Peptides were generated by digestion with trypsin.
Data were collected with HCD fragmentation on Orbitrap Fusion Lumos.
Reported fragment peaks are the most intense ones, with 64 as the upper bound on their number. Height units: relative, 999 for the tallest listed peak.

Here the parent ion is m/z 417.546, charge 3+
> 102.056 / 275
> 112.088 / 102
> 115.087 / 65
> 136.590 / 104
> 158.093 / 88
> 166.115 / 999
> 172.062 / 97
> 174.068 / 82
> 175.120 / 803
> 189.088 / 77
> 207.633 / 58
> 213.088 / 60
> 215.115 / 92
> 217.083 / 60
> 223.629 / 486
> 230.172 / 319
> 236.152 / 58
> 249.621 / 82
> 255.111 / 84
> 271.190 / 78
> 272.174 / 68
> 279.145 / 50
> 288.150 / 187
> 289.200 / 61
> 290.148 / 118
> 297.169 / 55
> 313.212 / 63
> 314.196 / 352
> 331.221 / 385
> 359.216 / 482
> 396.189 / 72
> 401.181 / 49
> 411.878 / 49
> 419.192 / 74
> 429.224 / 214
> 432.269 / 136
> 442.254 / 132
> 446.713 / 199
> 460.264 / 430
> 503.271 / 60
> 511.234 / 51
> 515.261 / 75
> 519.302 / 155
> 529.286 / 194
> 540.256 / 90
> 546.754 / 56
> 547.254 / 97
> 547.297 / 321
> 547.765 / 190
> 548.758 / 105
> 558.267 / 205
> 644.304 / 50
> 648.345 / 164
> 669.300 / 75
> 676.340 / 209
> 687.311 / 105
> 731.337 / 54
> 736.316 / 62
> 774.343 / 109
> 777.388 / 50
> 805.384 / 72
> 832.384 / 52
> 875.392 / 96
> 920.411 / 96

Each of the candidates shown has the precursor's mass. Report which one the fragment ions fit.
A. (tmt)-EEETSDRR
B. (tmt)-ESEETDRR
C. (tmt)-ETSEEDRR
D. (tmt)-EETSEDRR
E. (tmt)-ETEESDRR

The peptide is (tmt)-ETSEEDRR (C). Count the b and y ions that match: 8 for A, 10 for B, 13 for C, 10 for D and 10 for E.

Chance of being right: 99%
Identified fragments: immonium E (102.056); immonium R-NH3 (112.088); y1-NH3 (158.093); y2++ (166.115); y1 (175.120); internal TS (189.088); y3-NH3++ (215.115); internal SE (217.083); y3++ (223.629); cleaved tag (230.172); y4-H2O++ (279.145); y4++ (288.150); y2-H2O (313.212); y2-NH3 (314.196); y2 (331.221); b1 (359.216); y6++ (396.189); internal EDR (401.181); y3-NH3 (429.224); a2 (432.269); b2-H2O (442.254); y7++ (446.713); b2 (460.264); a3 (519.302); b3-H2O (529.286); b3 (547.297); y4-NH3 (558.267); a4 (648.345); b4 (676.340); y5-NH3 (687.311); y6-NH3 (774.343); a5 (777.388); b5 (805.384); y7-NH3 (875.392); b6 (920.411)